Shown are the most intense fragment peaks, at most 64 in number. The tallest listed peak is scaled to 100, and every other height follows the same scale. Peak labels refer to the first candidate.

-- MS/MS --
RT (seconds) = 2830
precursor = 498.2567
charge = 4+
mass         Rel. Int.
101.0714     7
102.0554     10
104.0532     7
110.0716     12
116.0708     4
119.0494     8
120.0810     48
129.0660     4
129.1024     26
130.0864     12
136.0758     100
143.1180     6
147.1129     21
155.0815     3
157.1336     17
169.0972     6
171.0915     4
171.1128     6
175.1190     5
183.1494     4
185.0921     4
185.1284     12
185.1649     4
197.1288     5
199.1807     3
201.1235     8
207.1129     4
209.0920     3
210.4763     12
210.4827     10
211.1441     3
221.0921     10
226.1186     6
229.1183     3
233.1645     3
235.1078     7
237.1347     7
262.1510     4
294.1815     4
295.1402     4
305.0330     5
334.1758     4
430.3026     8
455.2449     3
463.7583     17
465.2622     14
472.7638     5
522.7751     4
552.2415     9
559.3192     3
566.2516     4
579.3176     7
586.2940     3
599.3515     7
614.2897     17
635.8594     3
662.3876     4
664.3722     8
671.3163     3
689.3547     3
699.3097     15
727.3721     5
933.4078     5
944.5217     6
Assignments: imm(Q) = 101.0714, imm(E) = 102.0554, imm(H) = 110.0716, imm(F) = 120.0810, y1-H2O = 129.1024, y1-NH3 = 130.0864, imm(Y) = 136.0758, y1 = 147.1129, internal AL-CO = 157.1336, internal LP-CO = 183.1494, internal SP = 185.0921, internal AL = 185.1284, internal YA-CO = 207.1129, internal LP = 211.1441, internal PQ = 226.1186, internal YA = 235.1078, b2 = 237.1347, y2 = 294.1815, y8-H2O++ = 463.7583, y8++ = 472.7638, b5 = 552.2415, a6 = 671.3163, b6 = 699.3097, b8 = 933.4078, y8 = 944.5217
Top hit: VHEGEFYALPQSPQLFK
Reliability: good
Not ruled out: none in contention
Modified residues: none | Formula: C94H136N22O26 | Bonds covered: 7 of 16 | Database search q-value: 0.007 | Source protein: Aspartate--tRNA(Asp/Asn) ligase (aspS, O32038) | Location: 188-204 | Order not shown by the fragments: V1-H2, E3-E5, Y7-A8, P10-L15

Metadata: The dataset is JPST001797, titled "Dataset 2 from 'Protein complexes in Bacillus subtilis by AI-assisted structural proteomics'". In terms of species, the sample is from Bacillus subtilis subsp. subtilis str. 168. Recorded for this sample: strain: 168; material: cell debris (insoluble fraction); treatment: in-cell crosslinking with DSSO; fraction: SCX 7, SEC 8. Protein cleavage by trypsin. The peptides were measured on Q Exactive HF.